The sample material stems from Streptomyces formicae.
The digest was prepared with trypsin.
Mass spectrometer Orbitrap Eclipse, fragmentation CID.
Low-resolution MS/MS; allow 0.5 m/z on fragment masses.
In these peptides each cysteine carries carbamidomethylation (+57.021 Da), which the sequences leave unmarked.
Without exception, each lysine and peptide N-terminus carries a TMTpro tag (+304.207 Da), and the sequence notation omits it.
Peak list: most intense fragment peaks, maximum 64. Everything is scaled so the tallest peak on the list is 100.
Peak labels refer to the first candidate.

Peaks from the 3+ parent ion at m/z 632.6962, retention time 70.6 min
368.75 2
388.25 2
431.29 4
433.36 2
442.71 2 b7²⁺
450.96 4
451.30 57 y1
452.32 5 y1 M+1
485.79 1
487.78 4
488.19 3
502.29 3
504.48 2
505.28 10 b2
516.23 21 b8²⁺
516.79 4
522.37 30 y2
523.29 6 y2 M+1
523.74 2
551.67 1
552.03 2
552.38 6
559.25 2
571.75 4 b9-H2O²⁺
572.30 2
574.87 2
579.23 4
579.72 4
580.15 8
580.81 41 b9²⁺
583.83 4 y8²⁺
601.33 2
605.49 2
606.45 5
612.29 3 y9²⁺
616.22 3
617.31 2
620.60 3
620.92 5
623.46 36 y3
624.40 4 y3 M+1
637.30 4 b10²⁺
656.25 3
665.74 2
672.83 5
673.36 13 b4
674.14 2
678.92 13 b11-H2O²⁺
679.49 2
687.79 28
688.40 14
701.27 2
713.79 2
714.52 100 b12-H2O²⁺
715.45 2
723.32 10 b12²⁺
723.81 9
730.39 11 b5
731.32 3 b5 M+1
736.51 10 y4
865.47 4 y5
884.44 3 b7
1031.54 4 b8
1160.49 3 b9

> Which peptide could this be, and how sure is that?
{"AEPAGPGFEITAK": "99%"}

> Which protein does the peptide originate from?
beta-N-acetylhexosaminidase (KY5_2925c, A0A291Q8Z3), residues 51 to 63.

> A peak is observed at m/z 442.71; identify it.
Peak m/z 442.71 -> b7²⁺: the first 7 residues (AEPAGPG), charge 2+.

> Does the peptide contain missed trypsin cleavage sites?
There are none.